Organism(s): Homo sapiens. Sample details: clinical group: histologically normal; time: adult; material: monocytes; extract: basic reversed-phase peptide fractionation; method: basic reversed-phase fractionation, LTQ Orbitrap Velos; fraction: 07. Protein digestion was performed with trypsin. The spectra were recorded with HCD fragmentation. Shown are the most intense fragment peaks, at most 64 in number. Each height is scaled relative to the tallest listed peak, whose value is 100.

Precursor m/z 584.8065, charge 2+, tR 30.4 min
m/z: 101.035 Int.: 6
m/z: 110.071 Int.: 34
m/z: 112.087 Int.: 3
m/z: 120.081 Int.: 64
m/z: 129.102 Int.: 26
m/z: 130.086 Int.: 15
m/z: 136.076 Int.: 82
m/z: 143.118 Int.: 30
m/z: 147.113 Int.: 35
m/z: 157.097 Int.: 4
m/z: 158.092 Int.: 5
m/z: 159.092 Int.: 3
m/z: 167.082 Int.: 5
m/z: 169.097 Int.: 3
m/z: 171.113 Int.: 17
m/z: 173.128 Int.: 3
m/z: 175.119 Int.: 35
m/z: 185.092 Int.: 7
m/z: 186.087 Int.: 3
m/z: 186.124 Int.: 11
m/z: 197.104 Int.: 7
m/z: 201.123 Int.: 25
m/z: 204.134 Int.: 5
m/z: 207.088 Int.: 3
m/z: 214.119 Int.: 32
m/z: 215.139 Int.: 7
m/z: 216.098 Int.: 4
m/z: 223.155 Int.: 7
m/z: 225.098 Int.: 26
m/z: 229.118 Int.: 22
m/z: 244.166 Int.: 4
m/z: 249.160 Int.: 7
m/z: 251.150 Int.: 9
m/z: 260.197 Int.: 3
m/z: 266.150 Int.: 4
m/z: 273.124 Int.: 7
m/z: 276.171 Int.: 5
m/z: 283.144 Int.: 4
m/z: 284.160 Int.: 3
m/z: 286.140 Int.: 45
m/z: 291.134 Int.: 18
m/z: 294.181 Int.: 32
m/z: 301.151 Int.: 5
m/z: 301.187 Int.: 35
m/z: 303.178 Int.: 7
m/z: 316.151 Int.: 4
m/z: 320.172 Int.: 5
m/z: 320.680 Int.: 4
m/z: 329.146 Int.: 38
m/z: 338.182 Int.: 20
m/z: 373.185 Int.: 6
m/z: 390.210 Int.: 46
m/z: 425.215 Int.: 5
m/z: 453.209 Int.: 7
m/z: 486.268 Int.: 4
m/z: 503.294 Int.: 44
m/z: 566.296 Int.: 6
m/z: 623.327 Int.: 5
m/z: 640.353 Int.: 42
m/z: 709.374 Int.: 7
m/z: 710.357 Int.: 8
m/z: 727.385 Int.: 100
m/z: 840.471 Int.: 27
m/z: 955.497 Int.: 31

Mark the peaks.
{"y1+ +R": 175.119, "y2+ +Q": 303.178, "y3+ +S": 390.210, "y4+ +I": 503.294, "y5+ +H": 640.353, "y5++": 320.680, "y6+ +S": 727.385, "y7+ +I": 840.471, "y8+ +D": 955.497, "b1+ +[+43.0058]-G": 101.035, "b2+ +L": 214.119, "b3+ +D": 329.146, "y1-NH3+": 158.092, "y3-NH3+": 373.185, "y4-NH3+": 486.268, "y5-NH3+": 623.327, "y6-H2O+": 709.374, "y6-NH3+": 710.357, "a2+": 186.124, "a3+": 301.151, "internal IS-CO": 173.128, "internal SH-CO": 197.104, "internal IS": 201.123, "internal SH-H2O": 207.088, "internal SQ": 216.098, "internal HI-CO": 223.155, "internal SH": 225.098, "internal LD": 229.118, "internal HI": 251.150, "internal DIS": 316.151, "internal ISH-H2O": 320.172, "internal ISH": 338.182, "internal SHIS": 425.215, "internal DISH": 453.209, "imm H": 110.071, "imm R-NH3": 112.087}

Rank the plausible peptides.
[+43.0058]-GLDISHISQR, 0.99

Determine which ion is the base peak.
m/z 727.385 is y6+: the last 6 residues (SHISQR), charge 1+.

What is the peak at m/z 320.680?
The peak at m/z 320.680 comes from y5++, that is, the last 5 residues (HISQR), charge 2+.